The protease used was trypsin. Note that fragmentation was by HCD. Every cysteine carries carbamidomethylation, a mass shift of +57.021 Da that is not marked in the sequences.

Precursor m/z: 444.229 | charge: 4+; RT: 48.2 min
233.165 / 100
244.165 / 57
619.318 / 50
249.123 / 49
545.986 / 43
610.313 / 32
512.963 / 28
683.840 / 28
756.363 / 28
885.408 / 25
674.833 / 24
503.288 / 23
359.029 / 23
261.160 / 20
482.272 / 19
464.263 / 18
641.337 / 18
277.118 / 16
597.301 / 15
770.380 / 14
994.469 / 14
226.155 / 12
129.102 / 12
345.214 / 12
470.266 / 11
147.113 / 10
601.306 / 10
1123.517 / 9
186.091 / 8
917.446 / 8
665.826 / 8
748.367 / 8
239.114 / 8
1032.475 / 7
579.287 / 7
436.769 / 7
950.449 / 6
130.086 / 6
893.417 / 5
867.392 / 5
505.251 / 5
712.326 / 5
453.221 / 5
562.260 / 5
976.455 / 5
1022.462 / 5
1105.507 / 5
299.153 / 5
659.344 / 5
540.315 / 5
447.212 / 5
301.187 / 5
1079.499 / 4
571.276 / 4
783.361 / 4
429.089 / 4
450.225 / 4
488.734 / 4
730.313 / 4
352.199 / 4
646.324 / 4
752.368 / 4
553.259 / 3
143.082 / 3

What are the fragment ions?
147.113 y1; 244.165 y2; 345.214 y3; 482.272 y4; 597.301 y5; 299.153 y5++; 712.326 y6; 783.361 y7; 619.318 y11++; 683.840 y12++; 505.251 y13+++; 261.160 b2; 129.102 y1-H2O; 130.086 y1-NH3; 226.155 y2-H2O; 464.263 y4-H2O; 579.287 y5-H2O; 610.313 y11-H2O++; 674.833 y12-H2O++; 748.367 y13-H2O++; 233.165 a2; 239.114 int(HT); 249.123 int(FE-CO); 277.118 int(FE)

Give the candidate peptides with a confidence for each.
FLFEGQRIADN[Deamidated]HTPK
Confidence: near certain, 99%

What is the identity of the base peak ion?
Peak m/z 233.165 -> a2: the first 2 residues (FL), charge 1+, minus CO.